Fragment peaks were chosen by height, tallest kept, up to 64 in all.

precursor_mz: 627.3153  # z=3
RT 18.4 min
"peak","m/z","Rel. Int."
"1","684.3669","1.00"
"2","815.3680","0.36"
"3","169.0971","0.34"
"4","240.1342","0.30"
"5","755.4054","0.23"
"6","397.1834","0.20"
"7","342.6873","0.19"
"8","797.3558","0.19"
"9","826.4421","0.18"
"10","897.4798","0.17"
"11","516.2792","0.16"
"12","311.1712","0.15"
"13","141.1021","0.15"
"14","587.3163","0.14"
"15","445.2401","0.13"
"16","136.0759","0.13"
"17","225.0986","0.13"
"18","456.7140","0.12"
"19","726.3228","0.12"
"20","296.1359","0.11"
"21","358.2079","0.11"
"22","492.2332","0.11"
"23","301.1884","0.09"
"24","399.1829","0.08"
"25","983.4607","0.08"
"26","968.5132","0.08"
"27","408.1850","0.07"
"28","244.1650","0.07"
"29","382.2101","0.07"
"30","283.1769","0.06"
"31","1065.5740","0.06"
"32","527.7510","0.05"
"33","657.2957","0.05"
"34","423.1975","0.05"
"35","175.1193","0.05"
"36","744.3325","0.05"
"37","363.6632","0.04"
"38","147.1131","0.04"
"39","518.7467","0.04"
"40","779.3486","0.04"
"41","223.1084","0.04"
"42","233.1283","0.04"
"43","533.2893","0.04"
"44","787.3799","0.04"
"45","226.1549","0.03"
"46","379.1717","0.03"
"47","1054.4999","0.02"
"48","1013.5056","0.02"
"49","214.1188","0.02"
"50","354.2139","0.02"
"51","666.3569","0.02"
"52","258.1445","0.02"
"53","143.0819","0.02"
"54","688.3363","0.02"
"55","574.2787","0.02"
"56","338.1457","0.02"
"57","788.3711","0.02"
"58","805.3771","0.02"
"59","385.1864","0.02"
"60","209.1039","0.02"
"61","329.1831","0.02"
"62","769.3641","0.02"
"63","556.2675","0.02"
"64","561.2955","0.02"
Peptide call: SHATPYSAPAAAAPAASGGPK
Assignment confidence: 0.99
Chemical formula: C82H126N24O27 | Monoisotopic mass: 1878.9224 Da | Mass error: +0.9 ppm | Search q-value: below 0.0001 | Species: Salmonella enterica | Measured neutral mass: 1878.924 Da
Interpreted peaks:
Y immonium: 136.0759
internal AP-CO: 141.1021
internal AA: 143.0819
y1: 147.1131
internal AP: 169.0971
internal HA: 209.1039
y5-H2O(2+): 214.1188
b2: 225.0986
y2-H2O: 226.1549
internal APA: 240.1342
y2: 244.1650
y3-H2O: 283.1769
b3: 296.1359
y3: 301.1884
internal APAA: 311.1712
y8(2+): 342.6873
y4: 358.2079
b7-H2O(2+): 363.6632
b4-H2O: 379.1717
internal PAAAA: 382.2101
b4: 397.1834
b8-H2O(2+): 399.1829
b8(2+): 408.1850
y5: 445.2401
b9(2+): 456.7140
b10(2+): 492.2332
y6: 516.2792
b11-H2O(2+): 518.7467
b11(2+): 527.7510
y13(2+): 533.2893
y7: 587.3163
b6: 657.2957
y8-H2O: 666.3569
y8: 684.3669
b7-H2O: 726.3228
b7: 744.3325
y9: 755.4054
b8-H2O: 797.3558
b8: 815.3680
y10: 826.4421
y11: 897.4798
y12: 968.5132
b10: 983.4607
b11: 1054.4999
y13: 1065.5740

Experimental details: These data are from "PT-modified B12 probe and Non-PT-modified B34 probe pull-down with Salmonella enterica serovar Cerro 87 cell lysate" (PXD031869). Biological source: Salmonella enterica subsp. enterica serovar Cerro. Pull-down of proteins from Salmonella enterica serovar Cerro 87 lysate using biotinylated DNA probes with or without phosphorothioate (PT) modification. The design compares proteins bound to the PT-modified probe (B12) with those bound to the non-PT probe (B34), which has the same sequence. Conditions of this sample: strain: Cerro 87; material: cell lysate pull-down; medium: LB; treatment: PT-modified DNA probe B12 pull-down. Proteolysis: trypsin. Analysis was carried out on Q Exactive.